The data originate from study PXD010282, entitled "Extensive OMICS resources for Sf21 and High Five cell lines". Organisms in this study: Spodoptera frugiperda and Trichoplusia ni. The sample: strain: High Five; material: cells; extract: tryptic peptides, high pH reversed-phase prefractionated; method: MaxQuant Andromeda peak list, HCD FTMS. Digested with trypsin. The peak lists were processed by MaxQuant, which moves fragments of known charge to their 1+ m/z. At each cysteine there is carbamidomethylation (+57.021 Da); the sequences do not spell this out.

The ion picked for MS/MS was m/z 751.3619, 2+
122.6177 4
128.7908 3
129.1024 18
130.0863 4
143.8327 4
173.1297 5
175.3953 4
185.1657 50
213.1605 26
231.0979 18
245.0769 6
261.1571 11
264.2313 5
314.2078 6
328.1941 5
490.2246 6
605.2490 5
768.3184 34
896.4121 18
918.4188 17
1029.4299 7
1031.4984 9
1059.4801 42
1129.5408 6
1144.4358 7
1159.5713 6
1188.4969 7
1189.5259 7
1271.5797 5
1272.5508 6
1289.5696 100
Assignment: IVTEYKYDNDNK [99%]
Mods: none; Elemental formula: C66H100N16O24; Monoisotopic mass: 1500.7096 Da; Matched intensity: 77%; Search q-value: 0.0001; Observed mass: 1500.709 Da
Interpreted peaks:
y10	1289.5696
a2	185.1657
y8	1059.4801
y6	768.3184
b2	213.1605
y7	896.4121
internal-TE	231.0979
y1-H2O	129.1024
y2	261.1571
b3	314.2078
y4	490.2246
y10-NH3	1272.5508
y5	605.2490
y1-NH3	130.0863